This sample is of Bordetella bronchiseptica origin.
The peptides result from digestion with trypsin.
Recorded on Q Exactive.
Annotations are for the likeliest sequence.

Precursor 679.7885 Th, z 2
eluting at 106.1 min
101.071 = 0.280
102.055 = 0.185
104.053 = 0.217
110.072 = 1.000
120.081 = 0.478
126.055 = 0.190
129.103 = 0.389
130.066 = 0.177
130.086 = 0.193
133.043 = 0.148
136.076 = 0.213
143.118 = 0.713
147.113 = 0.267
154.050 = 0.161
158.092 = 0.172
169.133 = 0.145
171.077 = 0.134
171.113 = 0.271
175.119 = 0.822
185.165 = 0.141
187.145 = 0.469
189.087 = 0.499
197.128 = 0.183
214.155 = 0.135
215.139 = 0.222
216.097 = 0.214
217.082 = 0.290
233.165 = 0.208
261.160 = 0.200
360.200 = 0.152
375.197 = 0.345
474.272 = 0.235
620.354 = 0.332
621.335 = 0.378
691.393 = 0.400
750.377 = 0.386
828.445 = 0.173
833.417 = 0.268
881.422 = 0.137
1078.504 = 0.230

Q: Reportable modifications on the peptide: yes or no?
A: Yes. Modification(s): oxidation on M5.

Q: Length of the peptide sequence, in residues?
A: Its length is 12 residues.

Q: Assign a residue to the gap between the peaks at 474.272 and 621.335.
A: The residue matching the gap of 147.063 is phenylalanine (F), residue mass 147.068.

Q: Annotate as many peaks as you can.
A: 175.119 y1 | 375.197 y3 | 474.272 y4 | 621.335 y5 | 750.377 y6 | 881.422 y7 | 217.082 b2 | 158.092 y1-NH3 | 1078.504 y10-CH4SO | 189.087 a2 | 102.055 imm E | 104.053 imm M | 120.081 imm F

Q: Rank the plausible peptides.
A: SEGGM(ox)MEFVAER - fairly high, 95%

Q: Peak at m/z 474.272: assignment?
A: It is y4 at m/z 474.272: the last 4 residues (VAER), charge 1+.